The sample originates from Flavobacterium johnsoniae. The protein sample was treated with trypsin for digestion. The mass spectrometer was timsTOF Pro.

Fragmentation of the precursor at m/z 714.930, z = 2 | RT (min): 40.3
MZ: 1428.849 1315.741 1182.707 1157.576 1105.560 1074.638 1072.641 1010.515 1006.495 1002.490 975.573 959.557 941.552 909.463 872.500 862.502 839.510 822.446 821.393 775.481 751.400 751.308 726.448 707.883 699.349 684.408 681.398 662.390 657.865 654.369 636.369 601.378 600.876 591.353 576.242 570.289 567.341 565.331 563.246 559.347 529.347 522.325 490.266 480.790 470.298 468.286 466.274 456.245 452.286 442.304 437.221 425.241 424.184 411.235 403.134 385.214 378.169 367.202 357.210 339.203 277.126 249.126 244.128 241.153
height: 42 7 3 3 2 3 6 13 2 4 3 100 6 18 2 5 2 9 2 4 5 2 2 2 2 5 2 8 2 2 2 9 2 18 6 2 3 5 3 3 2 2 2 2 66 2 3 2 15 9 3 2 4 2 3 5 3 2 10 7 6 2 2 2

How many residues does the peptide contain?
Peptide length = 13 residues.

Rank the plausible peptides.
LDKIPSLAPVFTK
Confidence: 99%

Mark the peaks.
244.128 is DK internal | 249.126 is FT internal | 339.203 is b3-H2O | 357.210 is b3 | 411.235 is b8-NH3 2+ | 442.304 is a4 | 452.286 is b4-H2O | 468.286 is b9 2+ | 470.298 is b4 | 565.331 is PSLAPV internal | 567.341 is b5 | 591.353 is y5 | 600.876 is y11 2+ | 636.369 is b6-H2O | 654.369 is b6 | 662.390 is y6 | 775.481 is y7 | 862.502 is y8 | 941.552 is y9-H2O | 959.557 is y9 | 1072.641 is y10 | 1182.707 is y11-H2O | 1315.741 is y12 | 1428.849 is precursor

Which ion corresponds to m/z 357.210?
m/z 357.210 = b3; the first 3 residues (LDK), charge 1+.

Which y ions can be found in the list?
y5, y6, y7, y8, y9, y10, y11 and y12.

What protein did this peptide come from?
acetyl-CoA C-acetyltransferase (SAMN05444388_102140, A0A1M5IL64), residues 225 to 237.

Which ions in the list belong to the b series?
b3, b4, b5, b6 and b9.